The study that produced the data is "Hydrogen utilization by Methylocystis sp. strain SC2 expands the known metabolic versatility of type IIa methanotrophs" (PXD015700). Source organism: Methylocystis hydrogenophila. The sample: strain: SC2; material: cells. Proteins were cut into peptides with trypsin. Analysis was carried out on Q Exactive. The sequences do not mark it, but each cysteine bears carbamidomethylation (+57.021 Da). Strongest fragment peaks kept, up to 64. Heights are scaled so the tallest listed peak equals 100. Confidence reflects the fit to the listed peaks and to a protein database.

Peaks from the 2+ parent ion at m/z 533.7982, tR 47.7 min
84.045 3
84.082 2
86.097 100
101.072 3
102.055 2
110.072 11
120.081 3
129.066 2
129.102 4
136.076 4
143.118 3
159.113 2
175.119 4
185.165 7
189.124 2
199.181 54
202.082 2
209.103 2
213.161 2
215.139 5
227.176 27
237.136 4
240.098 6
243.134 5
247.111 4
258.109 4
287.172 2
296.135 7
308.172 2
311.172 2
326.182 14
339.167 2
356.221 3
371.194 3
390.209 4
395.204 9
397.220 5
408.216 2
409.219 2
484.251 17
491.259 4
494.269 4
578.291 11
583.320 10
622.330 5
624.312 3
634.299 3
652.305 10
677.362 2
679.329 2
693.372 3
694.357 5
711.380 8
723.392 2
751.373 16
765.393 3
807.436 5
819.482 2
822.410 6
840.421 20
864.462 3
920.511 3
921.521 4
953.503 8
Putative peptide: ILEQVSAHVA
Conf.: almost certain
Modifications: none; Precursor mass error: -0.0 ppm; Backbone bonds with an ion: 8 of 9; Observed mass: 1065.582 Da; Residues whose order the peaks leave open: V9-A10
Peak assignments:
84.045 3 imm. E-H2O
84.082 2 unknown
86.097 100 imm. L/I
101.072 3 imm. Q
102.055 2 imm. E
110.072 11 imm. H
120.081 3 unknown
129.066 2 unknown
129.102 4 unknown
136.076 4 unknown
143.118 3 unknown
159.113 2 unknown
175.119 4 unknown
185.165 7 unknown
189.124 2 y2
199.181 54 a2
202.082 2 unknown
209.103 2 int AH
213.161 2 unknown
215.139 5 int LE-CO
227.176 27 b2
237.136 4 int HV
240.098 6 int EQ-H2O
243.134 5 int LE
247.111 4 unknown
258.109 4 int EQ
287.172 2 unknown
296.135 7 int SAH
308.172 2 y3-H2O
311.172 2 unknown
326.182 14 y3
339.167 2 unknown
356.221 3 b3
371.194 3 int LEQ
390.209 4 unknown
395.204 9 int VSAH
397.220 5 y4
408.216 2 unknown
409.219 2 unknown
484.251 17 y5
491.259 4 unknown
494.269 4 unknown
578.291 11 unknown
583.320 10 y6
622.330 5 unknown
624.312 3 unknown
634.299 3 unknown
652.305 10 unknown
677.362 2 unknown
679.329 2 unknown
693.372 3 y7-H2O
694.357 5 y7-NH3
711.380 8 y7
723.392 2 unknown
751.373 16 unknown
765.393 3 unknown
807.436 5 unknown
819.482 2 unknown
822.410 6 y8-H2O
840.421 20 y8
864.462 3 unknown
920.511 3 unknown
921.521 4 unknown
953.503 8 y9
Probable second peptide in the scan: VLATHGVELVSTGGTR, charge 3, m/z 532.96; its peaks: y1 175.12, b2 213.16, y4 390.21, y5 491.26, y6 578.29, y7 677.36, b8 807.44